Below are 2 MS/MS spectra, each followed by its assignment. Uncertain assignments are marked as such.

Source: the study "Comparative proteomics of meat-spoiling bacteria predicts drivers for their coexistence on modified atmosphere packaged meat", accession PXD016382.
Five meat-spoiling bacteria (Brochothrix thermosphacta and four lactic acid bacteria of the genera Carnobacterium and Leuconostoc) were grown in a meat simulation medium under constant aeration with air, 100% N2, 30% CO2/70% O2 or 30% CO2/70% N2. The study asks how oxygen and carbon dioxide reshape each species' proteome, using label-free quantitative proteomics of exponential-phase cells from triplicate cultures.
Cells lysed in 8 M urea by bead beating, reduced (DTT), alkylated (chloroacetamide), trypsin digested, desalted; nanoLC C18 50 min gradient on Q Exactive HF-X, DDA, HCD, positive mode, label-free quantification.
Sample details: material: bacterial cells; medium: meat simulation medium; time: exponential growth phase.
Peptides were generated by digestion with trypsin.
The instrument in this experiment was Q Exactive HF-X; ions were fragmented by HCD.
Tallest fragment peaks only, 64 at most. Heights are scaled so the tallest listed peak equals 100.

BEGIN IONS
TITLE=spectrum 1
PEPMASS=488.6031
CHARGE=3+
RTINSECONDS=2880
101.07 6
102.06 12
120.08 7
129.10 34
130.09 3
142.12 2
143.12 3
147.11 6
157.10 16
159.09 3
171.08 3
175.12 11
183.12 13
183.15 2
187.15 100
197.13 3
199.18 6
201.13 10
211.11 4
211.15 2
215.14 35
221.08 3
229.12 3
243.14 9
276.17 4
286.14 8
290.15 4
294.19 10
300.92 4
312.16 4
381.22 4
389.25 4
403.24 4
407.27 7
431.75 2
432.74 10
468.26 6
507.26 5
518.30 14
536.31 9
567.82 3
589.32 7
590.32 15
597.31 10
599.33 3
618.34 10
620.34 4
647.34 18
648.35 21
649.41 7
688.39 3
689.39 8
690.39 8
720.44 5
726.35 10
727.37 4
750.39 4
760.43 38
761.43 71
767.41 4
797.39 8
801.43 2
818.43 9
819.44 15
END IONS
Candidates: {"EVTREEALELFK": "99%"}
Mass error: +14.1 ppm
Bond coverage: 7 of 11
Organism: Carnobacterium maltaromaticum
Identified fragments: a1 (102.06) | F immonium (120.08) | y1-H2O (129.10) | y1-NH3 (130.09) | y1 (147.11) | a2 (201.13) | b2-H2O (211.11) | b2 (229.12) | y2 (294.19) | b3-H2O (312.16) | y3 (407.27) | b4-H2O (468.26) | y4-H2O (518.30) | y4 (536.31) | y9++ (567.82) | b5-H2O (597.31) | y10++ (618.34) | y6 (720.44) | b6-H2O (726.35) | b7-H2O (797.39)
Probably co-isolated: GVEVWLDR [z=2] - b2 (157.10) | y1 (175.12) | b3 (286.14) | y2 (290.15) | y3 (403.24) | y4 (589.32) | y5 (688.39)

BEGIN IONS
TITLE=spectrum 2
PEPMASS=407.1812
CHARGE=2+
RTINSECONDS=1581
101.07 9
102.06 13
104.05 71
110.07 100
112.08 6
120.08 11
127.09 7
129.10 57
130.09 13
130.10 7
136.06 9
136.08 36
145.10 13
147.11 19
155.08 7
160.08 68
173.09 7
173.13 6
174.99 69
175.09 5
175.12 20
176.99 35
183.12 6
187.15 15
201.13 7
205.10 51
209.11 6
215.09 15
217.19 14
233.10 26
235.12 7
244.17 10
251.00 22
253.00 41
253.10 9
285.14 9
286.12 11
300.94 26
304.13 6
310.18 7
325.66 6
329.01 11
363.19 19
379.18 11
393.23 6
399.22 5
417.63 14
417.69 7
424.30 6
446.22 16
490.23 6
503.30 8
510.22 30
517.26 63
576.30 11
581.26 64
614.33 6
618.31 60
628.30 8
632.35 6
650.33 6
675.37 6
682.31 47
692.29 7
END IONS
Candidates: {"MTAM(ox)GMR": "60%", "MTAMGM(ox)R": "40%"}
Positional isomers that this scan does not fully resolve.
Organism: Carnobacterium maltaromaticum
Identified fragments under the best match: M immonium (104.05) | y1 (175.12) | a2 (205.10) | b2-H2O (215.09) | b2 (233.10) | b3-H2O (286.12) | b3 (304.13) | y3 (363.19) | y4-CH4SO (446.22) | y4 (510.22) | y5-CH4SO (517.26) | y5 (581.26) | y6-CH4SO (618.31) | y6 (682.31)